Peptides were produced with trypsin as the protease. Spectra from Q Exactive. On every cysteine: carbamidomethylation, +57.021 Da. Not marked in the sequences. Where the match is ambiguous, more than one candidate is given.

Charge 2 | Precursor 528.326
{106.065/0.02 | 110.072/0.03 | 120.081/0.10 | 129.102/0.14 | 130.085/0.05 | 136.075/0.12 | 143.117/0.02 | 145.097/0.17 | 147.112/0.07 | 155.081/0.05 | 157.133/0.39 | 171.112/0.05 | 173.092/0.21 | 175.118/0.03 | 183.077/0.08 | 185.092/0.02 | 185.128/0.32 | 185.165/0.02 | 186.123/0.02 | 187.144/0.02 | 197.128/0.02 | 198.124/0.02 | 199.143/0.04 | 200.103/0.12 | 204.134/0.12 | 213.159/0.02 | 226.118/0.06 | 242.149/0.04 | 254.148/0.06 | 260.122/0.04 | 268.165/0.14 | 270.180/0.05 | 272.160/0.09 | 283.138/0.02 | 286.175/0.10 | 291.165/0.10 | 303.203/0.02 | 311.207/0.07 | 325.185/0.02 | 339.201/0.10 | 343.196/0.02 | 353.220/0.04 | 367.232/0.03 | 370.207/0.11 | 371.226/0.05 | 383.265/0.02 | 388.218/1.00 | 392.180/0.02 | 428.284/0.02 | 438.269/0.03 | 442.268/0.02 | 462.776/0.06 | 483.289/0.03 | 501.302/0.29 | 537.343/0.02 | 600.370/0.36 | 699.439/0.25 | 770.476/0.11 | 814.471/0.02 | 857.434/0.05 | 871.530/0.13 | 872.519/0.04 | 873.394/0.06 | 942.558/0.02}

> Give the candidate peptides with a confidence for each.
LATAVVLPSGK [99%]

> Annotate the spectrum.
147.112 = y_1 +K; 204.134 = y_2 +G; 291.165 = y_3 +S; 388.218 = y_4 +P; 501.302 = y_5 +L; 600.370 = y_6 +V; 699.439 = y_7 +V; 770.476 = y_8 +A; 871.530 = y_9 +T; 942.558 = y_10 +A; 185.128 = b_2 +LA; 286.175 = b_3 +T; 129.102 = y_1-H2O; 130.085 = y_1-NH3; 186.123 = y_2-H2O; 370.207 = y_4-H2O; 483.289 = y_5-H2O; 242.149 = y_5-H2O^2+; 462.776 = y_10-H2O^2+; 268.165 = b_3-H2O; 339.201 = b_4-H2O; 438.269 = b_5-H2O; 537.343 = b_6-H2O; 157.133 = a_2; 143.117 = internal AV-CO; 145.097 = internal AT-CO; 155.081 = internal AT-H2O; 171.112 = internal AV; 173.092 = internal AT; 185.092 = internal PS; 185.165 = internal VL-CO; 199.143 = internal VV; 213.159 = internal VL; 254.148 = internal TAV-H2O; 270.180 = internal AVV; 272.160 = internal TAV; 343.196 = internal ATAV; 371.226 = internal TAVV; 383.265 = internal AVVL

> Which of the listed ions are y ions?
y1, y2, y3, y4, y5, y6, y7, y8, y9 and y10.

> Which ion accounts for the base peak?
The ion observed at m/z 388.218 is y_4. It represents the last 4 residues (PSGK), charge 1+.